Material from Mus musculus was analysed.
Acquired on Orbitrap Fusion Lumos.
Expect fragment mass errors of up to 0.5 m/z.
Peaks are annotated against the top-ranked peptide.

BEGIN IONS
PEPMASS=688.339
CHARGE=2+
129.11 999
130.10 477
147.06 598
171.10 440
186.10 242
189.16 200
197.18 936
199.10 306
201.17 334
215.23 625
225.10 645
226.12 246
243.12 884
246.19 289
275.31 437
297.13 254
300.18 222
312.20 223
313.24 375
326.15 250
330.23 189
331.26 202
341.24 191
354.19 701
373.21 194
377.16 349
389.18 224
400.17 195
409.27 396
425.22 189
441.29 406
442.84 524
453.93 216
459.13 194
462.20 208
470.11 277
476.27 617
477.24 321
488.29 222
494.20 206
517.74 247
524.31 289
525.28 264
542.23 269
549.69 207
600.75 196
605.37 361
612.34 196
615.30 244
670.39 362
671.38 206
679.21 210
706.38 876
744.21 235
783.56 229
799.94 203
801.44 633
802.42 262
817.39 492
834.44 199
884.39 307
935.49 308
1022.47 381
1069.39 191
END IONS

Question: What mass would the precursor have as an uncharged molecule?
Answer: 1374.663 Da, which is the difference m/z − 1.00728 multiplied by 2.

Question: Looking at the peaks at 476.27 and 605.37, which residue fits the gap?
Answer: Here the gap is 129.10, a match for glutamate (E) with its residue mass of 129.04.

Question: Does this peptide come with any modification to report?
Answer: Yes. Mods: ammonia loss on the N-terminus.

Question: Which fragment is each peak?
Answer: y1+ +K = 147.06 | y2+ +K = 275.31 | y3+ +N = 389.18 | y4+ +S = 476.27 | y5+ +E = 605.37 | y6+ +T = 706.38 | y7+ +Q = 834.44 | y8+ +T = 935.49 | y9+ +S = 1022.47 | b2+ +(-17.03)-QL = 225.10 | b3+ +E = 354.19 | b4+ +S = 441.29 | b5+ +T = 542.23 | b6+ +Q = 670.39 | b11++ = 615.30 | y1-H2O+ = 129.11 | b5-H2O+ = 524.31 | a2+ = 197.18 | a3+ = 326.15 | precursor-H2O++ = 679.21 | b6+ M+1 = 671.38

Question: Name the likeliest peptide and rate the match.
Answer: (-17.03)-QLESTQTESNKK (very strong, 99%)